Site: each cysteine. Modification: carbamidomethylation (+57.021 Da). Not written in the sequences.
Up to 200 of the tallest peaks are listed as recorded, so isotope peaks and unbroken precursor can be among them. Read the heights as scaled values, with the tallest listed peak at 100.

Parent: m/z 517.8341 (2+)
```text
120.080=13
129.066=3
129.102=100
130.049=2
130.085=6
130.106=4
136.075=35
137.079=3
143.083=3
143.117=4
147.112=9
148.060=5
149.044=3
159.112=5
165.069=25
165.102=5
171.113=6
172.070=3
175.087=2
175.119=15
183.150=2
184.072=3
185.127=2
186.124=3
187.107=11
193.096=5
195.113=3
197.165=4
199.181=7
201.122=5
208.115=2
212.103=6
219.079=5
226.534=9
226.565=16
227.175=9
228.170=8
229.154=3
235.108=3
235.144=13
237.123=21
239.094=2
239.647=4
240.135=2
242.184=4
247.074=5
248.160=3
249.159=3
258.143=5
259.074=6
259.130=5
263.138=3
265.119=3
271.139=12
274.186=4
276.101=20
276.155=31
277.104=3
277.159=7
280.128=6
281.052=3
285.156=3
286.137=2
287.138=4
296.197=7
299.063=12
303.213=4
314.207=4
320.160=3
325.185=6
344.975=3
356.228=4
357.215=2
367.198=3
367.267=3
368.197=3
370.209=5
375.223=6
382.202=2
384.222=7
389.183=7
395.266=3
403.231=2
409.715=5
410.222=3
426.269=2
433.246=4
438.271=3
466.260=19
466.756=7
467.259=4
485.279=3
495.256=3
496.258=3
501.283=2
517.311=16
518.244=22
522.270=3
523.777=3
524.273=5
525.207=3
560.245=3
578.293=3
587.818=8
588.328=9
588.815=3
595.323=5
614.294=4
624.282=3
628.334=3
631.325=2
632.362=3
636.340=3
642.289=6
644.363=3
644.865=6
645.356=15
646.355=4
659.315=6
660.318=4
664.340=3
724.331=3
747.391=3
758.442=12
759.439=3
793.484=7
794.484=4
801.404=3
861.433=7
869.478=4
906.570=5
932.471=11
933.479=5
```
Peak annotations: 147.11 = y1 +K, 248.16 = y2 +T, 793.48 = y7, 906.57 = y8 +I, 242.18 = b2 +KI, 129.10 = y1-H2O, 130.09 = y1-NH3, 229.15 = y4-NH3++, 136.08 = immonium Y, 130.11 = y1-H2O 13C, 137.08 = immonium Y 13C, 794.48 = y7 13C
Matches:
1. KIGYVLLTK (prob. 0.90)
Mods: none; Chemical formula: C50H87N11O12; Calculated mass: 1033.6536 Da; Precursor error: +0.1 ppm; Intensity explained: 20%; From protein: C-terminal processing peptidase (Ferpe_1946, H9UEQ2); Location: 200-208; Taxon: Fervidobacterium pennivorans

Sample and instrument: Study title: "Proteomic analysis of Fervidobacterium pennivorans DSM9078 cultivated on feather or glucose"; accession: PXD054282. Sampled organism(s): Fervidobacterium pennivorans DSM 9078. Sample details: strain: DSM 9078; genome: CP003260. The enzyme used for digestion was trypsin. MS/MS acquired on Orbitrap Exploris 480.